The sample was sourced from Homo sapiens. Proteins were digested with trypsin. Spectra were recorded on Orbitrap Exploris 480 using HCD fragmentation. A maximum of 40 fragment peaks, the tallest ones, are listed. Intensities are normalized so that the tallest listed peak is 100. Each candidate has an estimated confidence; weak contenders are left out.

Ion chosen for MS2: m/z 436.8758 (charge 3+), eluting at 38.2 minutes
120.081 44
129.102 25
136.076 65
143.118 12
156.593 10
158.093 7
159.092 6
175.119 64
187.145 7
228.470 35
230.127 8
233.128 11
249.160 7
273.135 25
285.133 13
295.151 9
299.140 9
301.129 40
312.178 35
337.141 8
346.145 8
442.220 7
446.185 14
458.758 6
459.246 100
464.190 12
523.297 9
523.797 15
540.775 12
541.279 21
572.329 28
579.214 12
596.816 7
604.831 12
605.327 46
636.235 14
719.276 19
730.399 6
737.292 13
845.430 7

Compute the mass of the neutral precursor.
1307.606 Da, where the mass equals 3 times (m/z − 1.00728).

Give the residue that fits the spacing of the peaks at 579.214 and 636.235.
The difference is 57.021, which corresponds to glycine (G), residue mass 57.021.

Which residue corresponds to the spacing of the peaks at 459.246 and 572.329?
The gap is 113.083, which matches leucine or isoleucine (L/I), residue mass 113.084.

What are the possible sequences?
HYYDGTIFHR 99%

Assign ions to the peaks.
120.081 [imm F]; 136.076 [imm Y]; 156.593 [y2++]; 158.093 [y1-NH3]; 175.119 [y1]; 230.127 [y3++]; 273.135 [a2]; 285.133 [int(FH)]; 295.151 [y2-NH3]; 301.129 [b2]; 312.178 [y2]; 442.220 [y3-NH3]; 446.185 [b3-H2O]; 459.246 [y3]; 464.190 [b3]; 572.329 [y4]; 579.214 [b4]; 636.235 [b5]; 719.276 [b6-H2O]; 730.399 [y6]; 737.292 [b6]; 845.430 [y7]

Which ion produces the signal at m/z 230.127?
It is y3++ at m/z 230.127: the last 3 residues (FHR), charge 2+.

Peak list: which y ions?
y1, y2, y3, y4, y6 and y7.

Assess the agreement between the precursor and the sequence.
The mass error is +0.6 ppm, as the calculated m/z is 436.8755.

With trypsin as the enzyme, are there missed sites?
No site was missed.